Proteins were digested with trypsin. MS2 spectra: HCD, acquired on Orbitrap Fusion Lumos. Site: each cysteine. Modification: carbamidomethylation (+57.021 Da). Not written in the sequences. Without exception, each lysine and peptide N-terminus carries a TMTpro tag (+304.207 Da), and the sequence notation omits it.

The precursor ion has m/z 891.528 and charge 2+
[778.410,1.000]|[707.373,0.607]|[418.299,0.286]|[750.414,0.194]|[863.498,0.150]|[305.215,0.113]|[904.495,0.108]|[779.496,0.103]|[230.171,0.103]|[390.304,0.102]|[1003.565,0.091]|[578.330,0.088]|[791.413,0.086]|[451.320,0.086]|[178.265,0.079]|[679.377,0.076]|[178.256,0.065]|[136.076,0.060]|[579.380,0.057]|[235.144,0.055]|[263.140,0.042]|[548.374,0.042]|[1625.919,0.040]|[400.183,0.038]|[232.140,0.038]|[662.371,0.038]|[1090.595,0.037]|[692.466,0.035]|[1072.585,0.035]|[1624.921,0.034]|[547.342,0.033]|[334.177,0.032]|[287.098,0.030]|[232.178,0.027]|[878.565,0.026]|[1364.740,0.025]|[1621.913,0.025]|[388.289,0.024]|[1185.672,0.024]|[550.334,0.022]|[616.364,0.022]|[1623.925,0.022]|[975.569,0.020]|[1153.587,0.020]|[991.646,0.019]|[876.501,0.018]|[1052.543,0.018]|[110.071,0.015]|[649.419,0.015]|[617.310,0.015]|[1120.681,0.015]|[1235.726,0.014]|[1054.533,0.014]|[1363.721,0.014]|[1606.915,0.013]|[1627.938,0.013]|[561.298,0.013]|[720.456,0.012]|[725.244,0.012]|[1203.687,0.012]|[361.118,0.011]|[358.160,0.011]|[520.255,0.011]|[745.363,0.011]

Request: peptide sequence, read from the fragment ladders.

The precursor's neutral mass is 1781.041 Da, given m/z 891.528 and charge 2+.

y series, read from the C-terminus, beginning at water plus a proton (19.018):
y1 451.320: +432.302 = K(+304.21)
y2 579.380: +128.060 = Q
y3 692.466: +113.086 = L/I
y4 779.496: +87.030 = S
y5 878.565: +99.069 = V
y6 991.646: +113.081 = L/I
y7 1120.681: +129.035 = E
y8 1235.726: +115.045 = D
Mass difference, last y ion to MH+: 546.32 = a gap that could be E + L/I, or N + Q, after taking off the terminal +304.21

The b series is read from the N-terminus and starts from a proton (1.007):
b1 418.299: +417.292 = L/I with the terminal +304.21
b2 547.342: +129.043 = E
b3 662.371: +115.029 = D
b4 791.413: +129.042 = E
b5 904.495: +113.082 = L/I
b6 1003.565: +99.070 = V
b7 1090.595: +87.030 = S
b8 1203.687: +113.092 = L/I
MH+ minus water minus the last b ion: 560.35 = a gap that could be K(+304.21) + Q

For the matched peptide, LEDELVSLQK, the calculated mass is 1781.043 Da. The masses do not tell L from I, so that choice is not read from the ladders.

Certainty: 0.99
Fragment annotation: 451.320 y1 | 579.380 y2 | 692.466 y3 | 779.496 y4 | 878.565 y5 | 991.646 y6 | 1120.681 y7 | 1235.726 y8 | 418.299 b1 | 547.342 b2 | 662.371 b3 | 791.413 b4 | 904.495 b5 | 1003.565 b6 | 1090.595 b7 | 1203.687 b8 | 1072.585 b7-H2O | 1185.672 b8-H2O | 390.304 a1 | 876.501 a5 | 975.569 a6 | 358.160 internal-DEL | 305.215 intact tag